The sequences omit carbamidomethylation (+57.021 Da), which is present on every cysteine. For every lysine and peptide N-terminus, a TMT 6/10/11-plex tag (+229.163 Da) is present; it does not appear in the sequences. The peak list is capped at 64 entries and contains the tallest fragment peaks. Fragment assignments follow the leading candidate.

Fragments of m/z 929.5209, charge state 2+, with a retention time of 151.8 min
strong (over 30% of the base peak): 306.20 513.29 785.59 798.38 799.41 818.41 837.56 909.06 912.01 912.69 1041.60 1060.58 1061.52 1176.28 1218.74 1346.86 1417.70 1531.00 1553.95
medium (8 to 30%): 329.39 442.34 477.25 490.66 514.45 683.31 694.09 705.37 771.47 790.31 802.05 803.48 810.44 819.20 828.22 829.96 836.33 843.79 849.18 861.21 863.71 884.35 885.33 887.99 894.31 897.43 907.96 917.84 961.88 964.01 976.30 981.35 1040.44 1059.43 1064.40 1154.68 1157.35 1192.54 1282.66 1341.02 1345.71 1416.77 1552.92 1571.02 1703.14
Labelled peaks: 306.20 = y(2) | 705.37 = y(7) | 818.41 = y(8) | 1060.58 = y(10) | 1345.71 = y(13) | 1416.77 = y(14) | 329.39 = b(1) | 442.34 = b(2) | 513.29 = b(3) | 683.31 = b(5) | 798.38 = b(6) | 1040.44 = b(8) | 1552.92 = b(14) | 799.41 = b(6) M+1 | 1061.52 = y(10) M+1
Ranking:
  VLAGLDLELGAVGDMR [firm]
Modified residues: only the fixed ones | Termini: one end was not made by the enzyme | Order taken from the database: G4-L5, L7-E8, G10-D14, M15-R16

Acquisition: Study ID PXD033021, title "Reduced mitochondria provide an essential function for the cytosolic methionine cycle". This one is from Paratrimastix pyriformis. Recorded for this sample: material: cells; tmt channels: differential centrifugation subcellular fractions (LOPIT). Digestion of the proteins employed trypsin. Fragmentation: CID; instrument: Orbitrap Fusion. MS2 resolution: low (0.5 m/z tolerance).